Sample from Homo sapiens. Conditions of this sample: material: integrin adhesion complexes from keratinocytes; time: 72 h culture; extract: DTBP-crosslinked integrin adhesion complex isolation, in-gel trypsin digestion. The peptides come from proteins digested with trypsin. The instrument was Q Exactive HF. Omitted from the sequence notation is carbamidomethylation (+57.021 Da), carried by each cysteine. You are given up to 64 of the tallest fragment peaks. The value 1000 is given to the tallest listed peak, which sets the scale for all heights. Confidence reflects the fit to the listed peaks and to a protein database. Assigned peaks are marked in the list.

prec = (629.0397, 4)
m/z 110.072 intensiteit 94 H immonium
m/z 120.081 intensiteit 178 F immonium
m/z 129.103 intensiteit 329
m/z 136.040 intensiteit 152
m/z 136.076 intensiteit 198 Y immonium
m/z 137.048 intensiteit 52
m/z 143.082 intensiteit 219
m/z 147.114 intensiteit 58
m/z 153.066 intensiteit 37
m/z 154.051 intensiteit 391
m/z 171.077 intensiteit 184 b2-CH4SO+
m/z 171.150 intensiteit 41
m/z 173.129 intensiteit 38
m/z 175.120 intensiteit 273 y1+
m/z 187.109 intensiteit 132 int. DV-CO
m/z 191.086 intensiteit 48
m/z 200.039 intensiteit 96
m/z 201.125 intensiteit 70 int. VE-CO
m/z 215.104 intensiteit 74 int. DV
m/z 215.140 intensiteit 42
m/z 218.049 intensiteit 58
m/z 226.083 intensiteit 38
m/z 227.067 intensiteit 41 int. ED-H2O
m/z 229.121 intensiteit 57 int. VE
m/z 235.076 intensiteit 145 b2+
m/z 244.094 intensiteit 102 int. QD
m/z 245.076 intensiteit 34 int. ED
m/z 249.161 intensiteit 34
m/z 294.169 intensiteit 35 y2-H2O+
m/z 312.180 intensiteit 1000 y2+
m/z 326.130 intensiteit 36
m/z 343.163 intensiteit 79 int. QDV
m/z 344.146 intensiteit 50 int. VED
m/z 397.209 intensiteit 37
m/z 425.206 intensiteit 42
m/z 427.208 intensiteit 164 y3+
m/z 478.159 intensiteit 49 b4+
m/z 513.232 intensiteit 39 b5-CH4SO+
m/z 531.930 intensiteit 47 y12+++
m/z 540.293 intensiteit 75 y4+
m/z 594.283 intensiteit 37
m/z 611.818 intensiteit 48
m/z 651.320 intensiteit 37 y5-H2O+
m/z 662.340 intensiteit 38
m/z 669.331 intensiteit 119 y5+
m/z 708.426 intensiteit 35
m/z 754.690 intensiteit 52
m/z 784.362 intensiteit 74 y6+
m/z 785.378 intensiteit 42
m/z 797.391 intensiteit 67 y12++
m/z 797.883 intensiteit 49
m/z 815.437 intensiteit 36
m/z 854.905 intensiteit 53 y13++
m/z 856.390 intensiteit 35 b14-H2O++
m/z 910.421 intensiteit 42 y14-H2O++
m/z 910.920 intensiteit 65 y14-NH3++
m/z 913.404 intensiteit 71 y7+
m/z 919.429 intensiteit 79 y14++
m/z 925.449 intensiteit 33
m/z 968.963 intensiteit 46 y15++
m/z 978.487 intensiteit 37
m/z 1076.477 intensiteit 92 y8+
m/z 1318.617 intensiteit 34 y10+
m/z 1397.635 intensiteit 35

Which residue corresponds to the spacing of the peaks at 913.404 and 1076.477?
The gap is 163.073, which matches tyrosine (Y), residue mass 163.063.

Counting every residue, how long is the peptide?
It contains 20 residues.

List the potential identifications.
SM[Oxidation]QDVVEDFKNKYEDEIN[Deamidated]HR
Posterior probability: 0.99

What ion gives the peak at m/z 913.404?
What appears at m/z 913.404 is y7+, namely the last 7 residues (EDEINHR), charge 1+.

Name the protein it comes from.
Keratin, type II cytoskeletal 7 (KRT7, P08729), residues 168 to 187.